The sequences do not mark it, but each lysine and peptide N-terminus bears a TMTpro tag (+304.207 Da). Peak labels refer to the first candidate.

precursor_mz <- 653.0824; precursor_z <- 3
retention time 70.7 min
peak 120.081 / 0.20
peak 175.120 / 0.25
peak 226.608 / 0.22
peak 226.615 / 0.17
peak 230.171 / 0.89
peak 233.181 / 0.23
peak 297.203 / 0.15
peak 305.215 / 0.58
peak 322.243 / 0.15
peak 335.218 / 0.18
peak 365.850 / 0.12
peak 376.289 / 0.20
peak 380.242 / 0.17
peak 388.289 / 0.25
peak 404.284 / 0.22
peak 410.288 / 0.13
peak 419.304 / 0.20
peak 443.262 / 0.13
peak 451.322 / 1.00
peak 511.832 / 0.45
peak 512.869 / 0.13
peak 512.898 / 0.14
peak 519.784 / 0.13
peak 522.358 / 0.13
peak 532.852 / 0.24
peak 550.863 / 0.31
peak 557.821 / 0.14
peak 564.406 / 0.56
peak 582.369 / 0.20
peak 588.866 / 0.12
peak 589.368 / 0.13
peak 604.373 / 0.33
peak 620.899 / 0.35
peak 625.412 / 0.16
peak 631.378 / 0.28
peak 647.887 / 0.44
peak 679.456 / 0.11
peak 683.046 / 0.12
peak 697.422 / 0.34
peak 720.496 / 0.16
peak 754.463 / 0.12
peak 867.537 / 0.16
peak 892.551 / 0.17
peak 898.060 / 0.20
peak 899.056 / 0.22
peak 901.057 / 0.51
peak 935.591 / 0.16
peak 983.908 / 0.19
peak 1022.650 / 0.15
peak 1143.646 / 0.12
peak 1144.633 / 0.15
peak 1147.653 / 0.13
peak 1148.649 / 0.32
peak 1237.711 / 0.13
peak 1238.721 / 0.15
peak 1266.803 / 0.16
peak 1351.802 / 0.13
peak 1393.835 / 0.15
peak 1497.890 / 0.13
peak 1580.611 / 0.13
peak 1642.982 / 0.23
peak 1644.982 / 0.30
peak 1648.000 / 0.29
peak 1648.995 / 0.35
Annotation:
mz,ion
305.215,cleaved tag
376.289,a1+
404.284,b1+
410.288,b2-NH3++
451.322,y1+
511.832,b4++
564.406,y2+
647.887,b7++
697.422,b8++
720.496,y4+
935.591,y6+
1022.650,b4+
1393.835,b8+
ID: VKADTNGVIK
Confidence in the match: 0.98
Alternative assignments: none
Modifications: only the fixed ones
Molecular formula: C69[13C]21H156N16[15N]6O24
Monoisotopic mass: 1956.2189 Da
Precursor mass error: +3.3 ppm
Matched intensity: 30%
Organism: Mus musculus
Measured neutral mass: 1956.225 Da
Order not fixed by the main ion series: K2-D4, T5-N6

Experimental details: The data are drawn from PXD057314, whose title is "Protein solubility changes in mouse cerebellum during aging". The sample was sourced from Mus musculus. The enzyme used for digestion was trypsin. MS2 spectra: HCD, acquired on Orbitrap Exploris 480.